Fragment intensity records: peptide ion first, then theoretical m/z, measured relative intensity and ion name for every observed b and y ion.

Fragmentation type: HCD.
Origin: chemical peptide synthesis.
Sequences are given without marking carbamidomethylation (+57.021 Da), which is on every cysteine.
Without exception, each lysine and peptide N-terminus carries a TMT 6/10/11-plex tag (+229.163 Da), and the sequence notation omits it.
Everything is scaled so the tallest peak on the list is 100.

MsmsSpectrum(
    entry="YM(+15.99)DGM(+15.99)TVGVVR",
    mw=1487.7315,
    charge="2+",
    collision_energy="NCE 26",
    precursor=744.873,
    Mz=[175.119, 274.187, 393.234, 430.277, 529.346, 630.393, 655.296, 834.450, 949.477, 960.400, 1059.469, 1096.513, 1116.490, 1215.559, 1314.627],
    int=[50, 5, 18, 9, 17, 7, 100, 100, 8, 6, 10, 8, 9, 11, 18],
    label=["y1", "y2", "b1", "y4", "y5", "y6", "b3", "y8", "y9", "b6", "b7", "y10", "b8", "b9", "b10"]
)

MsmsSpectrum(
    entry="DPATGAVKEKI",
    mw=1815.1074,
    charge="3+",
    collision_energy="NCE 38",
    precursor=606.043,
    Mz=[345.197, 442.250, 488.334, 489.360, 513.287, 537.868, 573.387, 599.863, 601.897, 614.335, 618.402, 652.421, 664.385, 671.356, 687.940, 736.466, 742.393, 841.462, 975.660, 1074.729, 1202.787, 1303.835],
    int=[87, 2, 6, 21, 5, 6, 4, 8, 9, 3, 10, 11, 7, 4, 4, 100, 7, 3, 4, 2, 2, 1],
    label=["b1", "b2", "y4 2+", "y2", "b3", "y5 2+", "y6 2+", "b8 2+", "y7 2+", "b4", "y3", "y8 2+", "b9 2+", "b5", "y9 2+", "y10 2+", "b6", "b7", "y4", "y5", "y7", "y8"]
)

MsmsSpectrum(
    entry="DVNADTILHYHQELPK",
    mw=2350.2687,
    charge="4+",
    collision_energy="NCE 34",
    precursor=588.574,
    Mz=[237.168, 345.197, 376.276, 444.266, 465.264, 473.328, 490.790, 503.595, 546.281, 558.308, 572.322, 586.413, 604.827, 626.990, 629.346, 640.851, 686.359, 697.393, 715.455, 744.373, 753.935, 754.888, 804.459, 818.918, 843.514, 845.420, 861.972, 883.439, 939.981, 958.504, 980.573, 1071.588],
    int=[26, 3, 18, 6, 1, 100, 3, 2, 9, 13, 4, 9, 10, 5, 6, 9, 7, 9, 7, 14, 3, 11, 4, 3, 2, 10, 2, 8, 3, 4, 2, 3],
    label=["y2 2+", "b1", "y1", "b2", "y9 3+", "y2", "y6 2+", "b11 3+", "b12 3+", "b3", "y7 2+", "y3", "b9 2+", "b14 3+", "b4", "y8 2+", "b10 2+", "y9 2+", "y4", "b5", "y10 2+", "b11 2+", "y11 2+", "b12 2+", "y5", "b6", "y12 2+", "b13 2+", "b14 2+", "b7", "y6", "b8"]
)

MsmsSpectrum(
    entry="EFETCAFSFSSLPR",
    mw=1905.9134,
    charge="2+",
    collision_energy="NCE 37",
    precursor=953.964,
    Mz=[175.119, 272.172, 359.213, 385.256, 472.288, 506.281, 559.320, 635.324, 706.388, 736.371, 793.420, 896.402, 940.489, 967.439, 1011.526, 1114.508, 1171.556, 1201.540, 1272.604, 1401.647, 1435.640, 1522.672, 1548.715],
    int=[22, 41, 100, 9, 21, 28, 11, 41, 9, 22, 15, 33, 14, 49, 17, 24, 20, 17, 34, 17, 6, 4, 30],
    label=["y1", "y2", "b1", "y3", "y4", "b2", "y5", "b3", "y6", "b4", "y7", "b5", "y8", "b6", "y9", "b7", "y10", "b8", "y11", "y12", "b10", "b11", "y13"]
)

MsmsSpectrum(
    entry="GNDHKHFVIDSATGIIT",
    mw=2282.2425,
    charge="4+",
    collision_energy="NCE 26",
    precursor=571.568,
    Mz=[120.066, 233.150, 541.300, 570.311, 593.990, 627.672, 628.346, 646.679, 684.374, 969.515],
    int=[11, 14, 7, 7, 11, 11, 4, 100, 25, 14],
    label=["y1", "y2", "b10 3+", "b11 3+", "b12 3+", "b13 3+", "y15 3+", "b14 3+", "b15 3+", "b14 2+"]
)

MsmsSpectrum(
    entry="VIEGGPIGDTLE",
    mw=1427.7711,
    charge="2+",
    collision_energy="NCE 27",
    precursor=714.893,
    Mz=[148.060, 261.145, 329.239, 362.192, 442.323, 534.241, 571.365, 628.387, 685.408, 744.377, 782.461, 895.545, 952.567, 1067.593, 1168.641, 1281.725],
    int=[7, 24, 4, 6, 7, 4, 12, 8, 49, 5, 3, 100, 23, 38, 49, 2],
    label=["y1", "y2", "b1", "y3", "b2", "y5", "b3", "b4", "b5", "y7", "b6", "b7", "b8", "b9", "b10", "b11"]
)

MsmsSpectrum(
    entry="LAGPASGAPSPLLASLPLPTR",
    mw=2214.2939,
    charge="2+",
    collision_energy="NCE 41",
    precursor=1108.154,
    Mz=[175.119, 343.254, 373.219, 414.291, 471.313, 486.303, 583.356, 639.403, 696.440, 726.435, 783.472, 854.509, 967.594, 1038.578, 1080.678, 1177.730, 1248.715, 1264.762, 1361.815, 1432.852, 1489.874, 1576.906, 1647.943, 1744.996, 1802.017, 1873.054],
    int=[18, 100, 18, 59, 44, 3, 29, 14, 7, 13, 29, 35, 4, 7, 2, 8, 2, 2, 19, 3, 7, 3, 1, 3, 2, 2],
    label=["y1", "b1", "y3", "b2", "b3", "y4", "y5", "b5", "y6", "b6", "y7", "y8", "y9", "b10", "y10", "y11", "b12", "y12", "y13", "y14", "y15", "y16", "y17", "y18", "y19", "y20"]
)